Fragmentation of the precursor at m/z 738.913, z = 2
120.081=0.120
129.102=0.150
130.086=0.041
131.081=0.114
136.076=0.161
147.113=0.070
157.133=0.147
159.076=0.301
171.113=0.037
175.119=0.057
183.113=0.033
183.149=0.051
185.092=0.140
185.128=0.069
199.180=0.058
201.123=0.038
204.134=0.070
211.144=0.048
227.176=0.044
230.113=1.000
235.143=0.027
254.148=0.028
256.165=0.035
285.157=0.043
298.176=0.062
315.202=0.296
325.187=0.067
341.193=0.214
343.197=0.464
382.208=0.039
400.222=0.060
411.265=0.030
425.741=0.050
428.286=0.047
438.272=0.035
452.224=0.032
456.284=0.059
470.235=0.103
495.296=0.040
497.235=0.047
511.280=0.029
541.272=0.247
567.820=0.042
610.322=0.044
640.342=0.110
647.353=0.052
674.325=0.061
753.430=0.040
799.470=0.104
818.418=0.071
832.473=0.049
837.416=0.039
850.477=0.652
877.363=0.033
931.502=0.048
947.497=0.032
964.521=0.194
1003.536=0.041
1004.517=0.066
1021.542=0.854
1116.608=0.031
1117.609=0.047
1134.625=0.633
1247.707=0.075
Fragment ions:
129.102 y1-H2O
130.086 y1-NH3
131.081 a2
147.113 y1
157.133 internal AI-CO
159.076 b2
171.113 internal LG
183.149 internal PL-CO
185.128 internal AI
199.180 internal IL-CO
204.134 y2
211.144 internal PL
227.176 internal IL
230.113 b3
256.165 internal AAI
285.157 internal LGN
315.202 a4
325.187 b4-H2O
341.193 y3
343.197 b4
382.208 internal LGNP
425.741 y8^2+
428.286 a5
438.272 b5-H2O
452.224 y4-H2O
456.284 b5
470.235 y4
495.296 b6-H2O
511.280 y10^2+
541.272 y5
567.820 y11^2+
610.322 b7-NH3
640.342 y6
647.353 internal PLVAEH
753.430 y7
832.473 y8-H2O
850.477 y8
947.497 y9-NH3
964.521 y9
1003.536 y10-H2O
1004.517 y10-NH3
1021.542 y10
1116.608 y11-H2O
1117.609 y11-NH3
1134.625 y11
1247.707 y12
Sequence: SAAILGNPLVAEHGK (0.99)
Mods: none
Calculated monoisotopic mass: 1475.8096 Da
Matched intensity: 86%
Cleavages seen: 13 of 14
Species: Dicentrarchus labrax
Measured neutral mass: 1475.811 Da
Peptide ends: one end was not made by the enzyme
Order not shown by the fragments: S1-A2

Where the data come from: The sample analysed here came from Dicentrarchus labrax. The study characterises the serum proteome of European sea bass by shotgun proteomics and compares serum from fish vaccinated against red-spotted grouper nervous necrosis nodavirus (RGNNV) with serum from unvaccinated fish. Recorded for this sample: material: blood serum. Digestion protease: trypsin. Spectra were acquired on Orbitrap Exploris 480.